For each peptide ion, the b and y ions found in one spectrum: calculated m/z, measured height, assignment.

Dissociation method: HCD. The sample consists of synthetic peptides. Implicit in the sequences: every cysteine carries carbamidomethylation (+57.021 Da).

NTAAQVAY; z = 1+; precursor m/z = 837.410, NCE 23
[585.299,100] <b6>
[486.231,43] <b5>
[656.336,43] <b7>
[358.172,19] <b4>
[480.245,16] <y4>
[216.098,10] <b2>
[287.135,9] <b3>
[551.282,7] <y5>
[253.118,2] <y2>
[352.187,2] <y3>
[723.367,1] <y7>
[182.081,1] <y1>

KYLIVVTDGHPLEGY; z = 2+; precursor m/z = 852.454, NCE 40
[578.282,100] <y5>
[405.250,70] <b3>
[182.081,59] <y1>
[292.166,40] <b2>
[518.334,27] <b4>
[617.402,20] <b5>
[239.103,20] <y2>
[368.145,20] <y3>
[481.229,11] <y4>
[1087.505,10] <y10>
[1186.574,10] <y11>
[988.437,10] <y9>
[772.362,10] <y7>
[715.341,10] <y6>
[989.567,7] <b9>
[716.471,6] <b6>
[887.389,5] <y8>
[563.816,4] <b10²⁺>
[1299.658,4] <y12>
[1126.625,3] <b10>
[1412.742,3] <y13>

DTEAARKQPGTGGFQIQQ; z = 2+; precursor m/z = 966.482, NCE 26
[900.453,100] <b8>
[893.448,74] <b17²⁺>
[1032.511,64] <y10>
[829.418,44] <b16²⁺>
[772.876,42] <b15²⁺>
[908.969,24] <y17²⁺>
[772.395,22] <b7>
[275.135,20] <y2>
[793.924,10] <y15²⁺>
[644.300,10] <b6>
[758.405,10] <y14²⁺>
[388.219,7] <y3>
[1155.575,7] <b11>
[147.076,7] <y1>
[417.162,6] <b4>
[708.847,5] <b14²⁺>
[1160.569,5] <y11>
[997.506,5] <b9>
[777.389,5] <y7>
[935.458,4] <y9>
[1054.528,4] <b10>
[1416.687,4] <b14>
[1212.597,4] <b12>
[858.445,3] <y16²⁺>
[516.278,3] <y4>
[346.124,3] <b3>
[878.437,3] <y8>
[635.313,2] <b13²⁺>
[488.199,2] <b5>
[1288.664,2] <y12>
[217.082,2] <b2>

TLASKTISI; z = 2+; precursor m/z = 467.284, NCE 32
[719.430,100] <y7>
[215.139,91] <b2>
[501.303,53] <b5>
[219.134,36] <y2>
[648.393,31] <y6>
[132.102,22] <y1>
[561.361,15] <y5>
[602.351,8] <b6>
[286.176,7] <b3>
[832.514,4] <y8>
[433.266,4] <y4>
[715.435,3] <b7>
[802.467,3] <b8>
[373.208,3] <b4>
[360.219,1] <y7²⁺>
[332.218,1] <y3>
[416.761,1] <y8²⁺>

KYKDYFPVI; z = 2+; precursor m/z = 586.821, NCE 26
[521.274,100] <b8²⁺>
[471.740,71] <b7²⁺>
[845.419,53] <b6>
[328.223,31] <y3>
[1041.540,18] <b8>
[132.102,12] <y1>
[1044.540,8] <y8>
[698.351,5] <b5>
[881.477,4] <y7>
[231.170,4] <y2>
[475.292,4] <y4>
[423.213,4] <b6²⁺>
[942.472,4] <b7>
[292.166,2] <b2>
[535.287,2] <b4>
[420.261,2] <b3>

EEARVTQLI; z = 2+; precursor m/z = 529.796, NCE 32
[814.405,100] <b7>
[132.102,35] <y1>
[927.489,29] <b8>
[245.186,24] <y2>
[686.347,15] <b6>
[800.499,12] <y7>
[486.231,6] <b4>
[585.299,4] <b5>
[407.706,4] <b7²⁺>
[259.092,3] <b2>
[729.462,2] <y6>
[929.541,1] <y8>
[464.248,1] <b8²⁺>
[343.677,1] <b6²⁺>

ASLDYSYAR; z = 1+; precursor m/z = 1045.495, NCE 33
[659.315,100] <y5>
[175.119,27] <y1>
[387.187,16] <b4>
[496.251,7] <y4>
[637.283,7] <b6>
[774.342,5] <y6>
[550.251,4] <b5>
[246.156,3] <y2>
[159.076,3] <b2>
[409.219,2] <y3>

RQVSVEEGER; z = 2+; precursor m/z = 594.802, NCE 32
[175.119,100] <y1>
[1014.485,78] <b9>
[1032.496,56] <y9>
[490.226,55] <y4>
[699.378,49] <b6>
[361.183,45] <y3>
[828.421,35] <b7>
[904.437,28] <y8>

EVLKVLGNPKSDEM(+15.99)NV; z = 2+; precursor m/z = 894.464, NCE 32
[229.118,100] <b2>
[569.366,84] <b5>
[935.414,72] <y8>
[1106.478,52] <y10>
[1219.562,48] <y11>
[682.450,35] <b6>
[342.202,33] <b3>
[470.297,30] <b4>
[1318.631,27] <y12>
[853.514,15] <b8>
[232.129,13] <y2>
[723.867,13] <y13²⁺>
[379.165,11] <y3>
[835.925,11] <b15²⁺>
[1049.457,11] <y9>
[1280.721,8] <b12>
[1446.726,8] <y13>
[739.471,8] <b7>
[780.409,6] <y14²⁺>
[1078.662,6] <b10>
[1409.763,6] <b13>
[640.864,5] <b12²⁺>
[838.361,5] <y7>
[705.385,4] <b13²⁺>
[508.207,4] <y4>
[710.266,3] <y6>
[778.903,3] <b14²⁺>
[950.567,3] <b9>
[1559.810,3] <y14>
[1165.694,2] <b11>
[118.086,1] <y1>

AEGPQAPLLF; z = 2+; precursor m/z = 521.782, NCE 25
[166.086,100] <y1>
[764.394,84] <b8>
[877.478,53] <b9>
[279.170,33] <y2>
[489.307,32] <y4>
[554.257,32] <b6>
[483.220,15] <b5>
[560.344,12] <y5>
[651.310,9] <b7>
[201.087,3] <b2>
[842.477,2] <y8>
[258.108,1] <b3>
[785.456,1] <y7>

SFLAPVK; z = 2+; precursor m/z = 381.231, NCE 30
[343.234,100] <y3>
[527.355,60] <y5>
[414.271,44] <y4>
[235.108,27] <b2>
[147.113,22] <y1>
[246.181,9] <y2>
[674.424,4] <y6>
[348.192,4] <b3>
[337.715,1] <y6²⁺>